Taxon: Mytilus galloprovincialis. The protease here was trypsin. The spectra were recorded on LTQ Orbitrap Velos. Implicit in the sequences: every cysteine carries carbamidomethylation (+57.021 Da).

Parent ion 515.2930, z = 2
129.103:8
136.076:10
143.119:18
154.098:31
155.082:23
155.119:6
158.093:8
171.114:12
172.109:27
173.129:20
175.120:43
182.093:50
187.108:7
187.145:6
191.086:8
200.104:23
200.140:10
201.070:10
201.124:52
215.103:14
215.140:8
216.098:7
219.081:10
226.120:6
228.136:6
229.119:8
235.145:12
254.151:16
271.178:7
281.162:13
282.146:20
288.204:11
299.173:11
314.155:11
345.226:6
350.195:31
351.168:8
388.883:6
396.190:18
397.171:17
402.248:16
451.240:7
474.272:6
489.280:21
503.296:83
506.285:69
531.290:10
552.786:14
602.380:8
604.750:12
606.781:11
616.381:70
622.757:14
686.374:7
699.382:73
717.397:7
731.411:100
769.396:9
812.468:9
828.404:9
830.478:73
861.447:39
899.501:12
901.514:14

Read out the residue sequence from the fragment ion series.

The uncharged mass of the precursor at m/z 515.2930 (2+) is 1028.571 Da.

Stepping through the y ions from the C-terminus, beginning from water plus a proton (19.018):
y1 175.120: +156.102 = R
y2 288.204: +113.084 = L/I
y3 402.248: +114.044 = N
y4 503.296: +101.048 = T
y5 616.381: +113.085 = L/I
y6 731.411: +115.030 = D
y7 830.478: +99.067 = V
y8 901.514: +71.036 = A
Mass difference, last y ion to MH+: 128.06 = Q

We read the b series from the N-terminus, starting from a proton (1.007):
b2 200.104: +199.097 = a gap consistent with A + Q
b3 299.173: +99.069 = V

Spectrum assigned to QAVDITNIR (calc. 1028.561 Da). Caveat: nothing in these steps tells L from I.

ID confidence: 99%
Identified fragments: 143.119 [internal-AV-CO], 158.093 [y1-NH3], 171.114 [internal-AV], 172.109 [a2], 175.120 [y1], 182.093 [b2-H2O], 187.108 [internal-VD-CO], 187.145 [internal-IT-CO], 200.104 [b2], 200.140 [internal-NI-CO], 201.124 [internal-DI-CO], 215.103 [internal-VD], 215.140 [internal-IT], 216.098 [internal-TN], 228.136 [internal-NI], 229.119 [internal-DI], 271.178 [a3], 281.162 [b3-H2O], 282.146 [b3-NH3], 288.204 [y2], 299.173 [b3], 396.190 [b4-H2O], 397.171 [b4-NH3], 402.248 [y3], 503.296 [y4], 506.285 [p-H2O²⁺], 616.381 [y5], 731.411 [y6], 812.468 [y7-H2O], 830.478 [y7], 901.514 [y8]